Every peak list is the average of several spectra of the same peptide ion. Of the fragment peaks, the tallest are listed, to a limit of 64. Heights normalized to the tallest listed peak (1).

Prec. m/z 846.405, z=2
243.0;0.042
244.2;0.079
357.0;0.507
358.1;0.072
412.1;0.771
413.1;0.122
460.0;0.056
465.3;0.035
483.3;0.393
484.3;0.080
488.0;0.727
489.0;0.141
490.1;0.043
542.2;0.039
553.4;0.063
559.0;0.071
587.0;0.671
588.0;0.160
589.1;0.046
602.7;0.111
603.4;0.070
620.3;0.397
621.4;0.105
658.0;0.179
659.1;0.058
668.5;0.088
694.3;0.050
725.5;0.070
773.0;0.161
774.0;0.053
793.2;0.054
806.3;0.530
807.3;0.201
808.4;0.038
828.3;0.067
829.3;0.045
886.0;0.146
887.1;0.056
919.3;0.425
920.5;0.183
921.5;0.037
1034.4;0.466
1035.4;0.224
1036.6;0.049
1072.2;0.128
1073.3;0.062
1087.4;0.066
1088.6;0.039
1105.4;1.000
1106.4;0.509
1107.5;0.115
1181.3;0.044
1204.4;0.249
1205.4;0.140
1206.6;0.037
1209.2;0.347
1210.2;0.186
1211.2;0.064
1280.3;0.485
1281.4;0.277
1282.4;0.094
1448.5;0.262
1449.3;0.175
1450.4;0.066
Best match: C(pyrocam)VNMVADLWHAPAPK (near certain, 99%)
Modifications: cyclised carbamidomethylation on C1; Monoisotopic mass: 1690.7960 Da; Backbone bonds with an ion: 11 of 14
Ions assigned: 243.0 [b2]; 244.2 [y2]; 357.0 [b3]; 358.1 [b3+i]; 412.1 [y4]; 413.1 [y4+i]; 483.3 [y5]; 484.3 [y5+i]; 488.0 [b4]; 489.0 [b4+i]; 553.4 [y10(2+)]; 559.0 [a5]; 587.0 [b5]; 588.0 [b5+i]; 602.7 [y11(2+)]; 620.3 [y6]; 621.4 [y6+i]; 658.0 [b6]; 659.1 [b6+i]; 668.5 [y12(2+)]; 725.5 [y13(2+)]; 773.0 [b7]; 774.0 [b7+i]; 806.3 [y7]; 807.3 [y7+i]; 886.0 [b8]; 887.1 [b8+i]; 919.3 [y8]; 1034.4 [y9]; 1035.4 [y9+i]; 1072.2 [b9]; 1073.3 [b9+i]; 1087.4 [y10-18]; 1088.6 [y10-18+i]; 1105.4 [y10]; 1106.4 [y10+i]; 1181.3 [a10]; 1204.4 [y11]; 1205.4 [y11+i]; 1209.2 [b10]; 1210.2 [b10+i]; 1280.3 [b11]; 1281.4 [b11+i]; 1448.5 [b13]; 1449.3 [b13+i]

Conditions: Sample organism: Escherichia coli. The spectra were recorded with CID fragmentation. Fragment masses are of low resolution, good to about 0.5 m/z.